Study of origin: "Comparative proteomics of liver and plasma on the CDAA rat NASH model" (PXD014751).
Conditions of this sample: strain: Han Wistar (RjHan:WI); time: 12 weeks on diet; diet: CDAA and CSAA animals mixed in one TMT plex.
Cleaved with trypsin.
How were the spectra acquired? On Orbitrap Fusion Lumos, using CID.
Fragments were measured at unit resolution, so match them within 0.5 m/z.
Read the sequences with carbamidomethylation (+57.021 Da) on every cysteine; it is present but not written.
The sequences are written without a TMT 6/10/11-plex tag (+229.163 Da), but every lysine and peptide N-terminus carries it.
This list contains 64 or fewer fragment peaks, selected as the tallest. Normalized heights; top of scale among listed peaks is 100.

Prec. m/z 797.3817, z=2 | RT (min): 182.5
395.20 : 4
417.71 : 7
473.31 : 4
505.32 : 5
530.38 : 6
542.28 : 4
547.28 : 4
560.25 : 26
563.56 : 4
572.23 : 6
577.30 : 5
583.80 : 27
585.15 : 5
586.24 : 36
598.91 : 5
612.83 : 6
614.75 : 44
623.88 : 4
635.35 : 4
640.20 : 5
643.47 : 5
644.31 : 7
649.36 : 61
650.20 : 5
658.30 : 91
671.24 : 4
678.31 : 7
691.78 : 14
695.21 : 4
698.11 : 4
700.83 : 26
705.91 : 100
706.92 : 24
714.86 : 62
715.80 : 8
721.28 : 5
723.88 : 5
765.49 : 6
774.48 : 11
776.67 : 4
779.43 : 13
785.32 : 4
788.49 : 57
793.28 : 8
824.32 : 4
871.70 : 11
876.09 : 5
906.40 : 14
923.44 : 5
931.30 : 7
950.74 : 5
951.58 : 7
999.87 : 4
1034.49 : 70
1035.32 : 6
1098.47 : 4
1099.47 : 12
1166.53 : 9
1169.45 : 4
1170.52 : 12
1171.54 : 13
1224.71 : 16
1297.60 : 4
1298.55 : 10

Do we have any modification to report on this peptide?
No modification to report.

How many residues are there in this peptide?
A total of 12 residues.

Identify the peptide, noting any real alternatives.
GEMMDLQHGSLF (prob. 0.99)

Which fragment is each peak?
[(542.28, "y5-H2O"), (547.28, "b3"), (560.25, "y5"), (586.24, "b8++"), (614.75, "b9++"), (658.30, "b10++"), (671.24, "y6-NH3"), (678.31, "b4"), (714.86, "b11++"), (788.49, "precursor-H2O++"), (793.28, "b5"), (906.40, "b6"), (1034.49, "b7"), (1035.32, "b7 iso1"), (1171.54, "b8"), (1297.60, "b10-H2O"), (1298.55, "b10-NH3")]

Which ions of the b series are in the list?
b3, b4, b5, b6, b7, b8, b9, b10 and b11.

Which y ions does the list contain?
y5.

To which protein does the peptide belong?
L-lactate dehydrogenase B chain (Ldhb, P42123), residues 61 to 72 (not unique: other genes encoding it, 4).

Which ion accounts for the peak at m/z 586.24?
Peak at m/z 586.24, assigned b8++: the first 8 residues (GEMMDLQH), charge 2+.